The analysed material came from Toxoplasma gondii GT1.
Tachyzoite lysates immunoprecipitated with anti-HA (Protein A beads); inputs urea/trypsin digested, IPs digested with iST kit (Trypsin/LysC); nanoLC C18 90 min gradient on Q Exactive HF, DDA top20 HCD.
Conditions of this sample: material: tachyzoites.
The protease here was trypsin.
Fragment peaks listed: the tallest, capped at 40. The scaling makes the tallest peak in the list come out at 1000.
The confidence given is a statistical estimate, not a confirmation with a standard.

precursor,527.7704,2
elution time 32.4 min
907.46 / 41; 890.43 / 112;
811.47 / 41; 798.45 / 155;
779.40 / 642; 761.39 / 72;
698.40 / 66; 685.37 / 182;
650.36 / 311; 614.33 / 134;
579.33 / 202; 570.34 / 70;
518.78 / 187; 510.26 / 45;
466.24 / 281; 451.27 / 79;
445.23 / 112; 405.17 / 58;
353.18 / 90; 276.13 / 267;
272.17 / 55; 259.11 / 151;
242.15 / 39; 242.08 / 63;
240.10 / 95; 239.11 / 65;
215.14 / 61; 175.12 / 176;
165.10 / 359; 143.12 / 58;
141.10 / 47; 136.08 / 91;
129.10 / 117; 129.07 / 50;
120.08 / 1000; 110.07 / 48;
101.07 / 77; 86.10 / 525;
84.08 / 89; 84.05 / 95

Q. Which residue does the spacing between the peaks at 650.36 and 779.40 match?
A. Observed 129.04, residue mass 129.04, matched to glutamate (E).

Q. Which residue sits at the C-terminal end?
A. Arginine [R].

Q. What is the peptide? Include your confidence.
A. FQEALGSFR
Conf.: secure

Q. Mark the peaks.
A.
immonium E-H2O 84.05
immonium L/I 86.10
immonium Q 101.07
immonium F 120.08
y1 175.12
internal ALG 242.15
b2-NH3 259.11
b2 276.13
b3 405.17
y8-H2O++ 445.23
y4 466.24
y5 579.33
y6 650.36
y7-H2O 761.39
y7 779.40
y8-NH3 890.43
y8 907.46
Likely also present: QQLAYYLR, 2+, precursor 527.79. Ions: y3 451.27, y4 614.33, y5 685.37, y6 798.45